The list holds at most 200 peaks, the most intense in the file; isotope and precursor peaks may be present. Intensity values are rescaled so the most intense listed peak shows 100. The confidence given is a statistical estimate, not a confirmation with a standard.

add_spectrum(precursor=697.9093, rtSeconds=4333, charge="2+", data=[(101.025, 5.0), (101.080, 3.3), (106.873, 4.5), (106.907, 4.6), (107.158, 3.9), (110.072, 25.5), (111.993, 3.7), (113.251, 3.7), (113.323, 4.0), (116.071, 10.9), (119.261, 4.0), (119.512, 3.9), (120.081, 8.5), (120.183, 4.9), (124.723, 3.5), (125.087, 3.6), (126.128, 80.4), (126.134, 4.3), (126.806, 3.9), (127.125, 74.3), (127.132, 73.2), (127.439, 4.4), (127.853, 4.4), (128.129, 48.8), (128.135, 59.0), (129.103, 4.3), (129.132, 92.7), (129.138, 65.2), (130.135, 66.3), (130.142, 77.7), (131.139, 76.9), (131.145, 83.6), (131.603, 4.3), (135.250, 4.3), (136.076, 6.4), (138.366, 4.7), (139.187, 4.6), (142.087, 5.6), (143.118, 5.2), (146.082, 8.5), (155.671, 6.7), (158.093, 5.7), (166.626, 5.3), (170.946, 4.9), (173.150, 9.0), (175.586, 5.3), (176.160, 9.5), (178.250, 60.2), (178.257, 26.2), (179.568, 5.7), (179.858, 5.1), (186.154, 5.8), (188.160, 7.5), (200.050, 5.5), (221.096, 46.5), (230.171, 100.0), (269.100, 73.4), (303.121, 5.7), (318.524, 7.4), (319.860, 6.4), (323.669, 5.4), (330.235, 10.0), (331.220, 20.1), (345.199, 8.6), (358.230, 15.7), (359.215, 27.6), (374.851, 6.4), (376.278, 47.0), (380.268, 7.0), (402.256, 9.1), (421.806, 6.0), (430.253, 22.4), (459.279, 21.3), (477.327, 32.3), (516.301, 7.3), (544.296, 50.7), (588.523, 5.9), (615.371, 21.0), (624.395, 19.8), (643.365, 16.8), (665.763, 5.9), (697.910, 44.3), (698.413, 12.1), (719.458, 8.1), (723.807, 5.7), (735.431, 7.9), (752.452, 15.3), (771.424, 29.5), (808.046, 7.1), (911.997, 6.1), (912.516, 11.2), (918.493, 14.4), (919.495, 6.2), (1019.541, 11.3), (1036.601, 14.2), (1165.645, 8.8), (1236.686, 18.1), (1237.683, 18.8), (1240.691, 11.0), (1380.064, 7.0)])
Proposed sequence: (+229.16)-EANVQFTK(+229.16) 99%
Modifications: a TMT 6/10/11-plex tag on the N-terminus and a TMT 6/10/11-plex tag on K8; Formula: C57[13C]8H105N13[15N]2O18; Calculated mass: 1393.7971 Da; Precursor mass error: +5.0 ppm; Matched intensity: 67%; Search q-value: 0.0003; Source protein: UvrB/UvrC protein (Dhaf_0387, B8G1T1); Protein positions: 10-17; Organism: Desulfitobacterium hafniense; Order taken from the database: none
Peak identities: imm F (120.081), reporter ion (126.128), reporter ion (126.134), reporter ion (127.125), reporter ion (127.132), reporter ion (128.129), reporter ion (128.135), reporter ion (129.132), reporter ion (129.138), reporter ion (130.135), reporter ion (130.142), reporter ion (131.139), reporter ion (131.145), intact tag (230.171), a(1) (331.220), b(1) (359.215), y(1) (376.278), a(2) (402.256), b(2) (430.253), y(2) (477.327), a(3) (516.301), b(3) (544.296), a(4) (615.371), y(3) (624.395), b(4) (643.365), precursor^2 (697.910), precursor^2 13C (698.413), y(4)-17 (735.431), y(4) (752.452), b(5) (771.424), b(6) (918.493), b(6) 13C (919.495), b(7) (1019.541), y(7) (1036.601)

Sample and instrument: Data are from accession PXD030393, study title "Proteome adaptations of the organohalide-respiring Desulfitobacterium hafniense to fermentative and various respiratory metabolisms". The sample under study is from Desulfitobacterium hafniense DCB-2. enzyme=trypsin. Acquisition details: instrument Orbitrap Fusion Lumos, fragmentation HCD.